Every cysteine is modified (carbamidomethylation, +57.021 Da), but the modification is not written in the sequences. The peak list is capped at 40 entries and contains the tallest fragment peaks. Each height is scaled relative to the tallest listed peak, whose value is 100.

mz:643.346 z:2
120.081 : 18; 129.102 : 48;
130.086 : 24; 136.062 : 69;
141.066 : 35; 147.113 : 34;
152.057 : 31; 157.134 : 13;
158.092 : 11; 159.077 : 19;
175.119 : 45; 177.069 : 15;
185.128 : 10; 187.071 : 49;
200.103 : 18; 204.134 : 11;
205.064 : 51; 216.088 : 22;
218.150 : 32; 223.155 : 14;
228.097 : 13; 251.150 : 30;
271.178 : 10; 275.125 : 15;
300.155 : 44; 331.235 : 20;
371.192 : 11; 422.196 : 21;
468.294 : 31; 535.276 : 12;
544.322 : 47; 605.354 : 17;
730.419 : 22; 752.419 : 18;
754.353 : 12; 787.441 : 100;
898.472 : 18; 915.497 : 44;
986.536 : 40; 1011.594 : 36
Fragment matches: 175.119 = y1, 544.322 = y5, 730.419 = y7, 787.441 = y8, 915.497 = y9, 986.536 = y10, 187.071 = b2, 300.155 = b3, 371.192 = b4, 158.092 = y1-17, 271.178 = y2-17, 898.472 = y9-17, 159.077 = a2, 157.134 = int. IA-28, 185.128 = int. IA, 200.103 = int. AQ
Ranking: {"GEIAQGSVGAQLR": "high"}
Calculated mass: 1284.6786 Da
Matched intensity: 44%
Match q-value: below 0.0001
Protein match: Exported protein (PMI3391, B4F292)
Residues: 872-884
Measured neutral mass: 1284.677 Da
Order not fixed by the main ion series: G1-E2, S7-V8, G9-L12
Probably co-isolated: M[+15.9949]GSEIFHHLAK [z=2] - 147.113 = y1, 205.064 = b2, 218.150 = y2, 331.235 = y3, 468.294 = y4, 605.354 = y5, 752.419 = y6

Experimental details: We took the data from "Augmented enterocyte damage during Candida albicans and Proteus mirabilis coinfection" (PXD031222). The study covers Candida albicans and Proteus mirabilis HI4320. Recorded for this sample: strain: HI4320; medium: KBM cell culture medium; treatment: none (unconditioned medium); time: 5 h. Protease: trypsin. MS used: Q Exactive HF.